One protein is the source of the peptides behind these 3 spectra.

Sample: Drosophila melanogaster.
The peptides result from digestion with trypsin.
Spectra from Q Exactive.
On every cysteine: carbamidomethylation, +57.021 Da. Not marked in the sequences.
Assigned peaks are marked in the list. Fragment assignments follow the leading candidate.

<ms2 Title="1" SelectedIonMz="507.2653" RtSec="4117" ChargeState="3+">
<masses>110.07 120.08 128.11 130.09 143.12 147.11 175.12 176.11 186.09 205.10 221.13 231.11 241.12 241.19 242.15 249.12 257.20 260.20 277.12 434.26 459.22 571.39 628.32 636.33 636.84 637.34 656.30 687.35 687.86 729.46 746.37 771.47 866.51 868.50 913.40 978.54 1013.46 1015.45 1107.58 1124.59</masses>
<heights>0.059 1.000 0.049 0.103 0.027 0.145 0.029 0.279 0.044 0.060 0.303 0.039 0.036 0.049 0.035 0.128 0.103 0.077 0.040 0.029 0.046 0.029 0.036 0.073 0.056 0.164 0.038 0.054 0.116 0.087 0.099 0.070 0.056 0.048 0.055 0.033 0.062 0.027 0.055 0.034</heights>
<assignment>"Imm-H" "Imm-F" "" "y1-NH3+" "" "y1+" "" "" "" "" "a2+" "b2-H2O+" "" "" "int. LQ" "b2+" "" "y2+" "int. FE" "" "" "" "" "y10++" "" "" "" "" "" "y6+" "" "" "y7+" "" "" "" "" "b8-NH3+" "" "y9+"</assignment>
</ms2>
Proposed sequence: FTFEEHLQEVIK, probability 0.99

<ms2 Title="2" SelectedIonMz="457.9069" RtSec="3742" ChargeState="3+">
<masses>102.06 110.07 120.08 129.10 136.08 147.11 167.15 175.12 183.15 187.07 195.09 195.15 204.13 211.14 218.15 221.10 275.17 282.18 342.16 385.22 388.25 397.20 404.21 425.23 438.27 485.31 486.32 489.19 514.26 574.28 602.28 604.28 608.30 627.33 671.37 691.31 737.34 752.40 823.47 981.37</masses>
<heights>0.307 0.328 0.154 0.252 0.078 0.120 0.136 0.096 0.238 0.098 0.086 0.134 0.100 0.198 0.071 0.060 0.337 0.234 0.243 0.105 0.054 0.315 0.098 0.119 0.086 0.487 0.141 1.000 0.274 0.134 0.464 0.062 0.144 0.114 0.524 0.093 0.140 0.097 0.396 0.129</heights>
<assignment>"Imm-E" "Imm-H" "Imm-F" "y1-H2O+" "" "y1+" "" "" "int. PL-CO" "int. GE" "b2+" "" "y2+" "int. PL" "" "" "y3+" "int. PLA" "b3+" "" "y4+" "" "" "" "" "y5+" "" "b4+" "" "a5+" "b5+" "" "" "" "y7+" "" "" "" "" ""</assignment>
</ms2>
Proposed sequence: HGFM[+15.9949]LVGEPLAGK, probability 0.99

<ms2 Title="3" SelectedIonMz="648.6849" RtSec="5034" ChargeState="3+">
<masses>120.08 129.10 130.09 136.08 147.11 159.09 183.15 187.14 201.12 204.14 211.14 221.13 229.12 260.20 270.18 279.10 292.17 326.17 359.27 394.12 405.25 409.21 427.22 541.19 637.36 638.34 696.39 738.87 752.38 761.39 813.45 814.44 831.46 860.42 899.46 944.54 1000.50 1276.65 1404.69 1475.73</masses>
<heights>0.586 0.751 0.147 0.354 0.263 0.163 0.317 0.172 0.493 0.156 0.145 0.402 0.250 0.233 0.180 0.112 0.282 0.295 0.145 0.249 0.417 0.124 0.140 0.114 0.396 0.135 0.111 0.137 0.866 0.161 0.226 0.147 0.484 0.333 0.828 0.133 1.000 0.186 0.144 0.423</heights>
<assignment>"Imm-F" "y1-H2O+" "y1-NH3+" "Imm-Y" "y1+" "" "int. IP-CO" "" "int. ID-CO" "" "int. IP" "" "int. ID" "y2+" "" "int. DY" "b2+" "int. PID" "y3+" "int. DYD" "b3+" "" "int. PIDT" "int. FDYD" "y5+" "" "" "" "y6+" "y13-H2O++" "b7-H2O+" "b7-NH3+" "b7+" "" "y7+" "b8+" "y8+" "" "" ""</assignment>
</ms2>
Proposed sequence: YKIPIDTLTFDYDVLK, probability 0.99

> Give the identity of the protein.
Dynein heavy chain at 62B (Dhc62B, Q7KVA7).